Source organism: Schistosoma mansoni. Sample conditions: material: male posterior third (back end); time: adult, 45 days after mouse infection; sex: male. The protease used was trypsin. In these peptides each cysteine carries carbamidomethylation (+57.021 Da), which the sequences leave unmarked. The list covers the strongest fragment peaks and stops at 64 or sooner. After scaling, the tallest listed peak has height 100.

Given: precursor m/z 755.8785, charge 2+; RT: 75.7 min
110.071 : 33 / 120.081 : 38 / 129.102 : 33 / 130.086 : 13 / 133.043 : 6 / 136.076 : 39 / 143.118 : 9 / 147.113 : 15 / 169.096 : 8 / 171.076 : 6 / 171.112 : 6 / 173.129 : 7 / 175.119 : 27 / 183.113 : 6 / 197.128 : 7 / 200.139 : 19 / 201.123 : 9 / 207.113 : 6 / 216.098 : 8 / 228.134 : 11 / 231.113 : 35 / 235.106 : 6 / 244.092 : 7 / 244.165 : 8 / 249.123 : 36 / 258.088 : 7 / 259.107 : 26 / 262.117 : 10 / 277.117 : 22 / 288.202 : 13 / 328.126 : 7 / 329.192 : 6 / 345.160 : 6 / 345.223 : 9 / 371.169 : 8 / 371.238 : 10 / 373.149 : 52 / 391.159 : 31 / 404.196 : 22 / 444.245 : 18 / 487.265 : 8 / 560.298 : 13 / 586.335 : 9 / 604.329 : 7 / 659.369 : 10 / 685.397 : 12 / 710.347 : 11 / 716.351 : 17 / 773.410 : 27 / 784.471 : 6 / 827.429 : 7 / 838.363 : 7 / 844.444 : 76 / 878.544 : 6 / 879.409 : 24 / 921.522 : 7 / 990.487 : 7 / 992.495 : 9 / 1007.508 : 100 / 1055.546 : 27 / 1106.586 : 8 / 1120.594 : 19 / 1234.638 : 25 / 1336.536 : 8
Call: EFNLYANVRPCK, very strong
Mods: only the fixed ones | Formula: C67H103N19O19S | Precursor error: +1.7 ppm | Explained intensity: 62% | Backbone bonds with an ion: 9 of 11 | Source protein: Isocitrate dehydrogenase [NAD] subunit, mitochondrial (A0A3Q0KUU4) | Position in protein: 109-120 | Precursor neutral mass: 1509.742 Da | Residues whose order the peaks leave open: E1-F2, P10-C11
Explained peaks:
| m/z | ion |
|---|---|
| 1007.508 | y8 |
| 844.444 | y7 |
| 373.149 | b3-H2O |
| 136.076 | imm Y |
| 120.081 | imm F |
| 249.123 | a2 |
| 129.102 | y1-H2O |
| 391.159 | b3 |
| 773.410 | y6 |
| 259.107 | b2-H2O |
| 1234.638 | y10 |
| 404.196 | y3 |
| 277.117 | b2 |
| 1120.594 | y9 |
| 200.139 | int NL-CO |
| 147.113 | y1 |
| 560.298 | y4 |
| 130.086 | y1-NH3 |
| 228.134 | int NL |
| 262.117 | int FN |
| 659.369 | y5 |
| 827.429 | y7-NH3 |
| 990.487 | y8-NH3 |
| 258.088 | int PC |
| 133.043 | imm C(cam) |
| 207.113 | int YA-CO |
| 235.106 | int YA |